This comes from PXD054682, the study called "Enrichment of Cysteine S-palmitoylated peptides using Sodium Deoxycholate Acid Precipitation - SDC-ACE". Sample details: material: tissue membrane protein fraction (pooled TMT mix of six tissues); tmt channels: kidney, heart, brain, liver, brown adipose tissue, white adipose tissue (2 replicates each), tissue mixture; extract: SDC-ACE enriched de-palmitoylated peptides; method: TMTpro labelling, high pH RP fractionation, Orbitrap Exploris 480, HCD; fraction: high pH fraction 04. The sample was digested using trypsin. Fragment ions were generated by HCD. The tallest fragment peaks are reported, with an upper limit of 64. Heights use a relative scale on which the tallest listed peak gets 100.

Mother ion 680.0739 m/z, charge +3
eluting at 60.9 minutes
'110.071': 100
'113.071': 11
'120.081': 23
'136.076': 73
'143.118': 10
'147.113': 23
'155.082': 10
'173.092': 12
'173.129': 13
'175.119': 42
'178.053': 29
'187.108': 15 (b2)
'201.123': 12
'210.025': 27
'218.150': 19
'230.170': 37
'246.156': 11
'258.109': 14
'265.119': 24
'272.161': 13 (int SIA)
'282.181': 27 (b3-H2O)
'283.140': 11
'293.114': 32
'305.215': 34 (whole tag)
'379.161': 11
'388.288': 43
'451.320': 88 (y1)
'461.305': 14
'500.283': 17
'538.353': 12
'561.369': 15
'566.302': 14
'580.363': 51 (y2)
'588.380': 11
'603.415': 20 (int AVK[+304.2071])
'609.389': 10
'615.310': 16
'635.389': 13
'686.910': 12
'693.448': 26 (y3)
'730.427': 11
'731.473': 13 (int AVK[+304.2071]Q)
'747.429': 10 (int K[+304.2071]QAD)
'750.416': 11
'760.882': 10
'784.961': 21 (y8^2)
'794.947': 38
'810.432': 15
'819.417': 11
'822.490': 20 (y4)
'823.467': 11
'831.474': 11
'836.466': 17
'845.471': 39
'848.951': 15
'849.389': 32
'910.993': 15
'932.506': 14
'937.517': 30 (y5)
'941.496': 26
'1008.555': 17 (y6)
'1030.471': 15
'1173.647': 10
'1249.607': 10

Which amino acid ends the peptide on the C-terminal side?
Lysine (K)

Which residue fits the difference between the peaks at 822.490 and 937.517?
The observed gap, 115.027, agrees with the residue mass of aspartate (D), 115.027.

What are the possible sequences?
VSIAVK[+304.2071]QADEIEK[+304.2071] 99%

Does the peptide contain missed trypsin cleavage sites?
missed=1; after K6.